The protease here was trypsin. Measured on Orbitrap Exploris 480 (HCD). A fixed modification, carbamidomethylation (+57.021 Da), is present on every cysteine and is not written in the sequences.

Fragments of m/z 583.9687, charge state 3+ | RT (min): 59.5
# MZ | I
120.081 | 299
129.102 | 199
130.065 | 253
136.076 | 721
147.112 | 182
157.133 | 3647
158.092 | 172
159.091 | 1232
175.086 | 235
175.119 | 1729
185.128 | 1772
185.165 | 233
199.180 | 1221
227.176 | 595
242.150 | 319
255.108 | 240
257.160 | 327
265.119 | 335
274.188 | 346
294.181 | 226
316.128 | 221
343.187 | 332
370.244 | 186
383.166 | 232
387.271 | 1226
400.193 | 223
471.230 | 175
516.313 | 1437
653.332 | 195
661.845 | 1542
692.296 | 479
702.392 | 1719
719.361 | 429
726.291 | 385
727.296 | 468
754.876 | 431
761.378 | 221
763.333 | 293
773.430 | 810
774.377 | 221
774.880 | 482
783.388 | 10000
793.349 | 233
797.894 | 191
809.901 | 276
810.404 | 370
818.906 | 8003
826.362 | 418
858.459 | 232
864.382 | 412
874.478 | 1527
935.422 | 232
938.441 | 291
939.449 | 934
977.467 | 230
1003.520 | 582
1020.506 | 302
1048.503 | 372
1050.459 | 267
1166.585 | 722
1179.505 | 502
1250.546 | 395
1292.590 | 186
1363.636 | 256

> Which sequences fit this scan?
LAGADRYETAWEIVR
Confidence: high, 99%

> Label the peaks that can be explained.
136.076 = imm. Y; 157.133 = a2; 158.092 = y1-NH3; 159.091 = imm. W; 175.119 = y1; 185.128 = b2; 242.150 = b3; 257.160 = y2-NH3; 274.188 = y2; 316.128 = int WE; 343.187 = y5-NH3++; 370.244 = y3-NH3; 387.271 = y3; 400.193 = int GADR; 516.313 = y4; 653.332 = y10-NH3++; 661.845 = y10++; 702.392 = y5; 719.361 = y11++; 754.876 = y12++; 773.430 = y6; 774.377 = y13-H2O++; 774.880 = y13-NH3++; 783.388 = y13++; 809.901 = y14-H2O++; 810.404 = y14-H2O++ iso1; 818.906 = y14++; 874.478 = y7; 977.467 = b9; 1003.520 = y8; 1020.506 = a10; 1048.503 = b10; 1166.585 = y9; 1363.636 = b12

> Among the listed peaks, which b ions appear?
b2, b3, b9, b10 and b12.